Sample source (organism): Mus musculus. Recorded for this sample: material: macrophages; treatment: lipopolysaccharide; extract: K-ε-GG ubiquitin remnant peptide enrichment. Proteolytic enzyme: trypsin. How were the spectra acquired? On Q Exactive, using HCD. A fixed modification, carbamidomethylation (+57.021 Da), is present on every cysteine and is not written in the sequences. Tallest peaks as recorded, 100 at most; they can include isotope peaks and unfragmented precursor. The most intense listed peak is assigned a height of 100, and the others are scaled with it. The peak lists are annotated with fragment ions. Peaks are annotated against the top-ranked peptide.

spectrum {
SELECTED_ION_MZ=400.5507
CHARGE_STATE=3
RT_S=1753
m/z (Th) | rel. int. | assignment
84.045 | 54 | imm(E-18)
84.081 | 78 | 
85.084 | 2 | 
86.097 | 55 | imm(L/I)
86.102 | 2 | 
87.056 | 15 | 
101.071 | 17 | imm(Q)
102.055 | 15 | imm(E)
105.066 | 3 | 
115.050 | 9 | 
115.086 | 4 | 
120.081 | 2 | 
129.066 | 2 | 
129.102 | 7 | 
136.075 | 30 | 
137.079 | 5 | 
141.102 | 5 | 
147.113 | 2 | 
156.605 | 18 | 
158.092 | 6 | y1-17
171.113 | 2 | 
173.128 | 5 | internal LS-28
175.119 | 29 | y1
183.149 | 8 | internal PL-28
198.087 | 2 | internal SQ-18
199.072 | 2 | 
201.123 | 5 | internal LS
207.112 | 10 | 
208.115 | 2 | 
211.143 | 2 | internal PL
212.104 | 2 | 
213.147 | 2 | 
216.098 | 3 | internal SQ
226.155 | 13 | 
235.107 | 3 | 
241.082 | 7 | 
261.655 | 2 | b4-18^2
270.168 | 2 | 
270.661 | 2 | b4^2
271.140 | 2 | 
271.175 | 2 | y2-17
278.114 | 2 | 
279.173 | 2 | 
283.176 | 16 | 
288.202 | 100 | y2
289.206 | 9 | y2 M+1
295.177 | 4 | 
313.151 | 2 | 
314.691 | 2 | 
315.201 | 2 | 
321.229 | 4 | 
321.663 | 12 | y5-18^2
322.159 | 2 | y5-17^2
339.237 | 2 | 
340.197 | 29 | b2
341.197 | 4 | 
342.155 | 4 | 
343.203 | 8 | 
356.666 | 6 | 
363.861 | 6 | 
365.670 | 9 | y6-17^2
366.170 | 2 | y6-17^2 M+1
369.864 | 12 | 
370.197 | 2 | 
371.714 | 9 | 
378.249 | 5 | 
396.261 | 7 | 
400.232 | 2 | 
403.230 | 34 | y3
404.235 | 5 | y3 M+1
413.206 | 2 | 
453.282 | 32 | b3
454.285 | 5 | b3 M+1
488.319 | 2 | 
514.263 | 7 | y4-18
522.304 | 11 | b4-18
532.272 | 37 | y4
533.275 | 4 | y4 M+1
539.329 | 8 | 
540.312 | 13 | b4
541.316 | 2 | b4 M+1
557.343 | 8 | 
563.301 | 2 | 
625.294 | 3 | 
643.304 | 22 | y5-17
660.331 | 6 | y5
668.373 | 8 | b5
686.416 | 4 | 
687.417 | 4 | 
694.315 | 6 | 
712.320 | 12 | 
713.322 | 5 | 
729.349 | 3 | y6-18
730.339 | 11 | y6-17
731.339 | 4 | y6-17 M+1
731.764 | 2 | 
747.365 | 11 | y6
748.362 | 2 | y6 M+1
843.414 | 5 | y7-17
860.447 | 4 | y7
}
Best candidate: K(gg)PLSQEDLR
Match confidence: 99%
Alternatives: none found
Mods: a diglycine remnant of ubiquitin on K1 | Formula: C50H86N16O18 | Calculated mass: 1198.6306 Da | Precursor error: -0.3 ppm | Intensity explained: 61% | Protein's organism: Mus musculus | Measured neutral mass: 1198.630 Da | Residues the ladder does not order: K1-P2